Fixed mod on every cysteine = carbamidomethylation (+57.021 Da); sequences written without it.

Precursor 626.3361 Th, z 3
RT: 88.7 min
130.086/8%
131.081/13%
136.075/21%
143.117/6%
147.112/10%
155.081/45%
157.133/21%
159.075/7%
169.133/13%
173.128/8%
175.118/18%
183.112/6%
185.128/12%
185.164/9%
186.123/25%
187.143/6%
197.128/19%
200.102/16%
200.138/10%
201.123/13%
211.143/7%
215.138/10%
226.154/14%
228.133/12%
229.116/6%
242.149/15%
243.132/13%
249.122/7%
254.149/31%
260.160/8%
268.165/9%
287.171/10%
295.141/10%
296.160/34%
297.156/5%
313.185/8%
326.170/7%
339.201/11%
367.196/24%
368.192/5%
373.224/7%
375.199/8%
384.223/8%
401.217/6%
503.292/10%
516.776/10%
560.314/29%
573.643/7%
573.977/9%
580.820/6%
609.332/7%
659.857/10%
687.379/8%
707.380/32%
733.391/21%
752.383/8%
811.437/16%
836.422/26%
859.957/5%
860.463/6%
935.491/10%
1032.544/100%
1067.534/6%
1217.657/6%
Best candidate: SAPGVFTGKPVEFGGSLAR - 99%
Modifications: none
Molecular formula: C85H133N23O25
Calculated mass: 1875.9843 Da
Mass error: +1.2 ppm
Backbone bonds with an ion: 13 of 18
Termini: one end was not made by the enzyme
Order not shown by the fragments: S1-A2, G4-V5, G15-A18
Peak identities:
130.086/8% ?
131.081/13% a2
136.075/21% ?
143.117/6% ?
147.112/10% ?
155.081/45% ?
157.133/21% ?
159.075/7% b2
169.133/13% ?
173.128/8% ?
175.118/18% y1
183.112/6% ?
185.128/12% ?
185.164/9% ?
186.123/25% ?
187.143/6% ?
197.128/19% ?
200.102/16% ?
200.138/10% ?
201.123/13% ?
211.143/7% ?
215.138/10% ?
226.154/14% ?
228.133/12% a3
229.116/6% ?
242.149/15% ?
243.132/13% ?
249.122/7% ?
254.149/31% int PGV
260.160/8% ?
268.165/9% ?
287.171/10% int TGK
295.141/10% b4-18
296.160/34% ?
297.156/5% ?
313.185/8% ?
326.170/7% int PVE
339.201/11% ?
367.196/24% ?
368.192/5% ?
373.224/7% ?
375.199/8% ?
384.223/8% int TGKP
401.217/6% int PGVF
503.292/10% y5
516.776/10% y10^2
560.314/29% y6
573.643/7% y17^3
573.977/9% y17^3+i
580.820/6% y11^2
609.332/7% y12^2
659.857/10% y13^2
687.379/8% ?
707.380/32% y7
733.391/21% y14^2
752.383/8% ?
811.437/16% y16^2
836.422/26% y8
859.957/5% y17^2
860.463/6% y17^2+i
935.491/10% y9
1032.544/100% y10
1067.534/6% ?
1217.657/6% y12

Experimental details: Enzyme: trypsin. Which instrument and fragmentation? Q Exactive Plus and HCD.